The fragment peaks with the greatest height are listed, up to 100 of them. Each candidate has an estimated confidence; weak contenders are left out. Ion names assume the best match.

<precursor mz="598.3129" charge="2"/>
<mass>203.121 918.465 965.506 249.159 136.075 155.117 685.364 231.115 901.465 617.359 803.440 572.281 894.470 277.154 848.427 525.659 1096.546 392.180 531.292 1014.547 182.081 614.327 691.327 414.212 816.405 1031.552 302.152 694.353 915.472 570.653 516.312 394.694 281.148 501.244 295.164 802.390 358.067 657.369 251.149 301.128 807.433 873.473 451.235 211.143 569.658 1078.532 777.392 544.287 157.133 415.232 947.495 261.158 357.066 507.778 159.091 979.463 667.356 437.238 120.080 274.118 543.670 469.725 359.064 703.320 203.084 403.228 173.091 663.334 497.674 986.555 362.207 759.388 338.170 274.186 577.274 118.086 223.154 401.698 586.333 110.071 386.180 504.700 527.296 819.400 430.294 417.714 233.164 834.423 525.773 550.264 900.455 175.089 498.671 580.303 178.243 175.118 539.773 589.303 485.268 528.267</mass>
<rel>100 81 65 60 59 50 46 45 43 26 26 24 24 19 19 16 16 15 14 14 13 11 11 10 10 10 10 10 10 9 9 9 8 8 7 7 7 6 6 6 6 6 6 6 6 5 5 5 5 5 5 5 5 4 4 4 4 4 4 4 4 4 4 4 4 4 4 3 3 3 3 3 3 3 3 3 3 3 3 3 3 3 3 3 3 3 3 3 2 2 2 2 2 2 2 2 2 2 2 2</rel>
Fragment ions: 203.121 is a2+ | 965.506 is y8+ | 136.075 is Imm-Y | 231.115 is b2+ | 894.470 is y7+ | 1096.546 is y9+ | 531.292 is y4+ | 414.212 is int LYH | 302.152 is b3+ | 694.353 is y5+ | 915.472 is b8+ | 281.148 is y2+ | 501.244 is int SLYH | 802.390 is b7+ | 807.433 is y6+ | 1078.532 is b9+ | 947.495 is y8-H2O+ | 577.274 is int YHIY | 118.086 is y1+ | 401.698 is b7++ | 110.071 is Imm-H | 527.296 is int LYHI | 539.773 is b9++ | 589.303 is parent-H2O++
ID: VMASLYHIYV
Match confidence: near certain, 99%
Modified residues: none
Theoretical neutral mass: 1194.6107 Da
Matched intensity: 36%
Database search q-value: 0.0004
From protein: Heme oxygenase 1 (HMOX1, P09601)
Protein positions: 50-59
Protein's organism: Homo sapiens
Observed mass: 1194.611 Da
Likely interfering peptide: GRWQYPLIY (2+), giving 182.081 is y1+ | 295.164 is y2+ | 528.267 is b4+ | 691.327 is b5+ | 901.465 is b7+ | 1014.547 is b8+

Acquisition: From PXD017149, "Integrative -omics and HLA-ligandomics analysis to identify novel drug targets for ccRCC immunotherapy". The specimen is from Homo sapiens. Sample conditions: material: tumor tissue; clinical group: clear cell renal cell carcinoma; extract: HLA class I peptides (W6/32 immunoprecipitation). The spectra come from peptides that were not subjected to protease digestion. Precursors were fragmented using HCD; instrument: LTQ Orbitrap.